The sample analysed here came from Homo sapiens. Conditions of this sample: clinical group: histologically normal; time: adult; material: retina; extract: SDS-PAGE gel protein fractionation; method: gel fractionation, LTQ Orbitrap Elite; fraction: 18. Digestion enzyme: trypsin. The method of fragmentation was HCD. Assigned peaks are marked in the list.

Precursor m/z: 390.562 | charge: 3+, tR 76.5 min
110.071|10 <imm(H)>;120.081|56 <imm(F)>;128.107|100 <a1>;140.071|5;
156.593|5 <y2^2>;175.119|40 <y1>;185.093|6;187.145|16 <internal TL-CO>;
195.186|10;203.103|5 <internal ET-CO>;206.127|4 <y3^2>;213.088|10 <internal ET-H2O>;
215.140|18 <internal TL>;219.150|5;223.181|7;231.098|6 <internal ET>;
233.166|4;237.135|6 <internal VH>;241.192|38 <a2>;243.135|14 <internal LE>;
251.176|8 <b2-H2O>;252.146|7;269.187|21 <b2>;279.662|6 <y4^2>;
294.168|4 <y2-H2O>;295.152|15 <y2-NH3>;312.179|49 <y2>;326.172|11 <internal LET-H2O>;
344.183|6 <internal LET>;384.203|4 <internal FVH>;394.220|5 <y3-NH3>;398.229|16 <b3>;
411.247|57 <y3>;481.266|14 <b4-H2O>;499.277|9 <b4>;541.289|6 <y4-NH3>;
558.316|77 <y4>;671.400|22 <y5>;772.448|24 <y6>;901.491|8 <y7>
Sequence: (ac)-LLETLFVHR
Est. probability: 0.99
Elemental formula: C55H88N14O14
Calculated monoisotopic mass: 1168.6604 Da
Matched intensity: 94%
Organism: Homo sapiens
Stretches of unproven order: L1-L2